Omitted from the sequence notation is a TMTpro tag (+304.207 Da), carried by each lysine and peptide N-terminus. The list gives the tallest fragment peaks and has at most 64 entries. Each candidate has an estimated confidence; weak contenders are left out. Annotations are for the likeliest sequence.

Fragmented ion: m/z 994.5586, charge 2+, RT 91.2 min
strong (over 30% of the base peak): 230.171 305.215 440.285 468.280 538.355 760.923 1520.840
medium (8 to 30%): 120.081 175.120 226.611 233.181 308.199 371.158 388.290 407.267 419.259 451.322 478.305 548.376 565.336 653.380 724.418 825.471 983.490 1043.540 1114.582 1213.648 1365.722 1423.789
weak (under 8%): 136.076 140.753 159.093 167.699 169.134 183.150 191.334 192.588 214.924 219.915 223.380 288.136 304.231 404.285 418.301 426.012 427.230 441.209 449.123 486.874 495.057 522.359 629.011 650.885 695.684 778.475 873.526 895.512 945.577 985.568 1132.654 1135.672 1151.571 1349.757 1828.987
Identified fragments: [(451.322, "y1"), (538.355, "y2"), (653.380, "y3"), (724.418, "y4"), (825.471, "y5"), (1043.540, "y7"), (1114.582, "y8"), (1213.648, "y9"), (1423.789, "y11"), (1520.840, "y12"), (760.923, "y12++"), (468.280, "b1"), (565.336, "b2"), (945.577, "b6"), (440.285, "a1"), (308.199, "internal PPI"), (407.267, "internal PPIV"), (478.305, "internal PPIVA"), (136.076, "immonium Y"), (305.215, "whole tag")]
Sequence: YPPIVASMTADSK
Conf.: high
PTMs: only the fixed ones
Chemical formula: C77[13C]14H148N16[15N]4O26S
Share of listed intensity explained: 62%
Bond coverage: 10 of 12
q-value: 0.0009
Observed mass: 1987.103 Da

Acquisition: The sample was taken from Mus musculus. Sample conditions: run type: fraction series; material: cerebellum; fraction: 20. Proteins were digested with trypsin. Precursors were fragmented using HCD; instrument: Orbitrap Exploris 480.